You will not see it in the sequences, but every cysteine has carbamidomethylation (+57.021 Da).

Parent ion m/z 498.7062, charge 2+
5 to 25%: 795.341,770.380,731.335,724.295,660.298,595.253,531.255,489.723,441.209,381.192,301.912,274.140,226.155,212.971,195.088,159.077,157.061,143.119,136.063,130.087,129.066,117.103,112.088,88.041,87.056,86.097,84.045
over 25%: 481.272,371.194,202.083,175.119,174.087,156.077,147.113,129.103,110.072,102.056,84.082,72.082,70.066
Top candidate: NSAESEGM[Oxidation]R
Estimated confidence: 99%
Not ruled out: none
Chemical formula: C36H61N13O18S
Theoretical neutral mass: 995.3978 Da
Protein match: Xaa-Pro aminopeptidase 1 (XPNPEP1, Q9NQW7)
Location: 323-331
Neutral mass: 995.398 Da
Marked peaks:
84.045: E-H2O immonium
87.056: a(1)
102.056: E immonium
112.088: R-NH3 immonium
174.087: a(2)
175.119: y(1)
202.083: b(2)
531.255: y(5)-CH4SO
595.253: y(5)
660.298: y(6)-CH4SO
724.295: y(6)
731.335: y(7)-CH4SO

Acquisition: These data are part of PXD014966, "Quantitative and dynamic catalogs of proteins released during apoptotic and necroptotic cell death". Sample: Homo sapiens. The sample: time: 1 h; method: label-free. Protein cleavage by trypsin. Which fragmentation method? HCD.